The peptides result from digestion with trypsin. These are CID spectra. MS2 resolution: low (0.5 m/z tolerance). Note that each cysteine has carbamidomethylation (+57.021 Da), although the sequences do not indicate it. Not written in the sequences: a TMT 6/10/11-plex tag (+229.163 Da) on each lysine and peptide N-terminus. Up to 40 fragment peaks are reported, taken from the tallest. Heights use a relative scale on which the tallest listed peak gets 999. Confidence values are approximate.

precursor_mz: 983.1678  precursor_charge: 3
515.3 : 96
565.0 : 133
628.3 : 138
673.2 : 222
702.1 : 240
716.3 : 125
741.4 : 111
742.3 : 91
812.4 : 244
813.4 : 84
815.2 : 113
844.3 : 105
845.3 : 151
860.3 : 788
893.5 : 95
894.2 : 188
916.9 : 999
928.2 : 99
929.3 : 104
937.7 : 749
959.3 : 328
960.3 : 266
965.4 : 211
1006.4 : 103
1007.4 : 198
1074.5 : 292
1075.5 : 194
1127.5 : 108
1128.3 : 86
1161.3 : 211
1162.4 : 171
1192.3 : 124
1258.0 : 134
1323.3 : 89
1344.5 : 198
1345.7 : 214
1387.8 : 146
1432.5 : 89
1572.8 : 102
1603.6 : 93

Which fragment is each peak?
515.3	b3
565.0	y4
628.3	b4
702.1	y5
716.3	y12++
741.4	b5
812.4	b6
813.4	b6 isotope
815.2	y6
845.3	y14++
894.2	y15++
928.2	y7 or y16-H2O++
937.7	y16++
959.3	b7
1074.5	b8
1075.5	b8 isotope
1192.3	b20++
1258.0	b21++
1323.3	b22++
1344.5	y11
1603.6	b13

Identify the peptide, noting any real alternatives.
TLALLAFDSPEESPFGDLLHMMQR
Assignment confidence: firm, 99%

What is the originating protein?
Glucose-induced degradation protein 8 homolog (Gid8, Q9D7M1), residues 146 to 169.

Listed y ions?
y4, y5, y6, y11, y12, y14, y15 and y16.

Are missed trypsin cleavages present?
Zero missed sites.

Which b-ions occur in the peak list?
b3, b4, b5, b6, b7, b8, b13, b20, b21 and b22.